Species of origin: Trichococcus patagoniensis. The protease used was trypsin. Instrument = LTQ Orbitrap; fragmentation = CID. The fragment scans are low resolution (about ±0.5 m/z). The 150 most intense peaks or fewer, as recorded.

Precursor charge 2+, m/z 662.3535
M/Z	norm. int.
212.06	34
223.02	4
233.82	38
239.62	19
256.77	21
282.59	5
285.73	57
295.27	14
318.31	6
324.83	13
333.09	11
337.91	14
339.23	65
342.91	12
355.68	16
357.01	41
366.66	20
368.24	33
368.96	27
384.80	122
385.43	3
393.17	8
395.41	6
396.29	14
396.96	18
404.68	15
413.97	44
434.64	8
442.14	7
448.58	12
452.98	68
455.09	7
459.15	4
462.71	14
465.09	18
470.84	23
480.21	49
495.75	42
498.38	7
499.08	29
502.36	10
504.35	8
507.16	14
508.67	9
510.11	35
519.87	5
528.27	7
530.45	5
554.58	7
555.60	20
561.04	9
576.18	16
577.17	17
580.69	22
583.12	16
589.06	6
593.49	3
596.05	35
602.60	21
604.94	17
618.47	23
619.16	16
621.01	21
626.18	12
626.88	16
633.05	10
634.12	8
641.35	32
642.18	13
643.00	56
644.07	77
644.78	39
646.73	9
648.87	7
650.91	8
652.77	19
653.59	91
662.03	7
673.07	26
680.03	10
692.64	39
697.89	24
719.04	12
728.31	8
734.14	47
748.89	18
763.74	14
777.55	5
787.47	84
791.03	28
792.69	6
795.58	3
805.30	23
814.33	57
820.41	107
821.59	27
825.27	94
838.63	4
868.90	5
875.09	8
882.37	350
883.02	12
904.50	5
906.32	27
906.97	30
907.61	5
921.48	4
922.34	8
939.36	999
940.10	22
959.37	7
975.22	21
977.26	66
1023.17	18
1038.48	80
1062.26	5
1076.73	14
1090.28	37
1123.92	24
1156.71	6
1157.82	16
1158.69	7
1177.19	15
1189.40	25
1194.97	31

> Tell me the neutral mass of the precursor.
1322.692 Da, which is the difference m/z − 1.00728 multiplied by 2.

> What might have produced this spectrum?
#1 GDLVGGPAFYLSK (99%)

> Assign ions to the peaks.
y2+ 233.82, a4+ 357.01, b4+ 384.80, a5+ 413.97, b6+ 499.08, y4+ 510.11, b7+ 596.05, b9+ 814.33, y7+ 825.27, y8+ 882.37, y9+ 939.36, b10+ 977.26, y10+ 1038.48, b11+ 1090.28

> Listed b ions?
b4, b6, b7, b9, b10 and b11.

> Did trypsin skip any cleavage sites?
None present.

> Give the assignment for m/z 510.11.
The peak at m/z 510.11 is y4+: the last 4 residues (YLSK), charge 1+.

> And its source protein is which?
AGCS family alanine or glycine:cation symporter (C8U37_104116, A0A2T5INT9), residues 132 to 144.